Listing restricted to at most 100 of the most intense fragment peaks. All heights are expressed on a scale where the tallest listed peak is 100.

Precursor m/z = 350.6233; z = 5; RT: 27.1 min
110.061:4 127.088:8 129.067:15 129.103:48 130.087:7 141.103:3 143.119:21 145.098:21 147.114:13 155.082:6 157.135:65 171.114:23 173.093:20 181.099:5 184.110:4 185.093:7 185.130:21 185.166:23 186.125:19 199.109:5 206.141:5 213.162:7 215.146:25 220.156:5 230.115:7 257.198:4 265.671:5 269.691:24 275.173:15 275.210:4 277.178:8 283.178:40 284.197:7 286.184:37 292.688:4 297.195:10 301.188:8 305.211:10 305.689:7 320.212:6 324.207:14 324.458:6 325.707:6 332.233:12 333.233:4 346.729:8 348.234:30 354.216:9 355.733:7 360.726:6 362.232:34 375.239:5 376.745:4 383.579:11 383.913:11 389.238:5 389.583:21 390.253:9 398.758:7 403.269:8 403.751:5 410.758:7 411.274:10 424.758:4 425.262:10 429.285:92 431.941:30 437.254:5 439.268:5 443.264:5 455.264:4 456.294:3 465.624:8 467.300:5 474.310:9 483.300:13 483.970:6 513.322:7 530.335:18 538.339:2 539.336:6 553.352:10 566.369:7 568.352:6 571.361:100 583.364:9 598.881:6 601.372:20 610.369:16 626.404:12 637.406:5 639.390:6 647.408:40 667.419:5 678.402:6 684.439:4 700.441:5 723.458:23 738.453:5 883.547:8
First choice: ALVATPGKKGAAIPAKGAK
Estimated confidence: firm
Formula: C79H141N23O21; Calculated mass: 1748.0672 Da; Mass error: +7.3 ppm; Share of listed intensity explained: 39%; Backbone bonds with an ion: 13 of 18; Protein's organism: Homo sapiens; Measured neutral mass: 1748.080 Da; Order not shown by the fragments: A1-L2, G7-K8, G10-A12, G17-A18
Ion assignments:
y(1) 147.114
y(3) 275.173
y(4) 403.269
y(5) 474.310
y(6) 571.361
y(6)++ 286.184
y(7) 684.439
y(10) 883.547
y(13)++ 598.881
y(14)++ 647.408
y(14)+++ 431.941
y(15)+++ 465.624
b(2) 185.130
b(3) 284.197
b(8) 738.453
y(1)-H2O 129.103
y(1)-NH3 130.087
y(7)-NH3 667.419
b(8)-H2O++ 360.726
b(9)-NH3++ 425.262
a(2) 157.135
internal-PGK 283.178
internal-PAK 297.195
internal-PAKG 354.216
internal-PGKK 411.274
internal-PGKKGA 539.336

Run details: The sample was prepared from Homo sapiens. Digestion: trypsin. Ion dissociation was performed by HCD.